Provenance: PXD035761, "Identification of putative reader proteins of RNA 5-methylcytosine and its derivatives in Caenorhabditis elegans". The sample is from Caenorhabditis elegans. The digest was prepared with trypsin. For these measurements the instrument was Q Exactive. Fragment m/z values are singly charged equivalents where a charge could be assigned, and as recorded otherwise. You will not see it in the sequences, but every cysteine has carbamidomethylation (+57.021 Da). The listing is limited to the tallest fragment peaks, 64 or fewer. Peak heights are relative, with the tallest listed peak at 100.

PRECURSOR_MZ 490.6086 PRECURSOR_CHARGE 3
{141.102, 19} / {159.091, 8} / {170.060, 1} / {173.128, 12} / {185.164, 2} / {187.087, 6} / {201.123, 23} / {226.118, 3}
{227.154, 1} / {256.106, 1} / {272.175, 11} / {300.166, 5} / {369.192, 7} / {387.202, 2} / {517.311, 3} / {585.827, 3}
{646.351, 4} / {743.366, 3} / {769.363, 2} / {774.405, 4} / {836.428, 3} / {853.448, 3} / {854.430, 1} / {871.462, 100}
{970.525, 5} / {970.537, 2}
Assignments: 517.311 -> y4, 646.351 -> y5, 774.405 -> y6, 871.462 -> y7, 970.537 -> y8, 585.827 -> y10++, 300.166 -> b2, 387.202 -> b3, 853.448 -> y7-H2O, 854.430 -> y7-NH3, 369.192 -> b3-H2O, 272.175 -> a2, 173.128 -> int. SL-CO, 201.123 -> int. SL, 226.118 -> int. PQ, 159.091 -> imm W
Possible sequences:
* LWSLVPQEVRDK, probability 98%
Modified residues: none
Bond coverage: 7 of 11
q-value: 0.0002
Protein: Large ribosomal subunit protein uL15 (rpl-27a, Q9BKU5)
Residues: 78-89
Organism: Caenorhabditis elegans